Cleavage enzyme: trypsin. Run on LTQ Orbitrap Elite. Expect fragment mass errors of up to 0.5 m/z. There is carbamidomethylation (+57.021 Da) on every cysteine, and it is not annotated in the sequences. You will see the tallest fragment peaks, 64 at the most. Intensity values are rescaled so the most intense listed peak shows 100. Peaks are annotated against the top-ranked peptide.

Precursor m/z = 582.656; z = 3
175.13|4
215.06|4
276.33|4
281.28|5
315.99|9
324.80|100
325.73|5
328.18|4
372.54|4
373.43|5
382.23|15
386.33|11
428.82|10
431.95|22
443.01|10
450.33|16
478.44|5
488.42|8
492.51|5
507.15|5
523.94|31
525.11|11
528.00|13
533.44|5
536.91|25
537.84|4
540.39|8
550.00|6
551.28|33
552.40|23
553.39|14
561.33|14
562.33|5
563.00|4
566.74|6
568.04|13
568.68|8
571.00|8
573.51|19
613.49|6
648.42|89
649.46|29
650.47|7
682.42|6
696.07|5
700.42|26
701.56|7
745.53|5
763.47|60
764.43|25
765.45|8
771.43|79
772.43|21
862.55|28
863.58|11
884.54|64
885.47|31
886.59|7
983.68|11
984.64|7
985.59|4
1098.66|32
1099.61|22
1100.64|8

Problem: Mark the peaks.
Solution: y1 = 175.13, y3 = 450.33, y4 = 551.28, y4(2+) = 276.33, y5 = 648.42, y5(2+) = 324.80, y6 = 763.47, y7 = 862.55, y7(2+) = 431.95, y8(2+) = 488.42, y9(2+) = 523.94, b6 = 700.42, b7 = 771.43, b7(2+) = 386.33, b8 = 884.54, b8(2+) = 443.01, b9 = 983.68, b9(2+) = 492.51, b10 = 1098.66, b10(2+) = 550.00, y4-H2O = 533.44, y6-H2O = 745.53, b6-H2O = 682.42, y6(2+) or y10-H2O(3+) = 382.23, y5+i = 649.46, b6+i = 701.56, y6+i = 764.43, b7+i = 772.43, y7+i = 863.58, b8+i = 885.47, b9+i = 984.64, b10+i = 1099.61

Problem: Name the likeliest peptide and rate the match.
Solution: SIRVEDAIVDPTFKR (high)

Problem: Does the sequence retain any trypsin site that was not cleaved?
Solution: The enzyme failed to cut after R3 and K14, giving a count of 2.

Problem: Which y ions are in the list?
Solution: y1, y3, y4, y5, y6, y7, y8 and y9.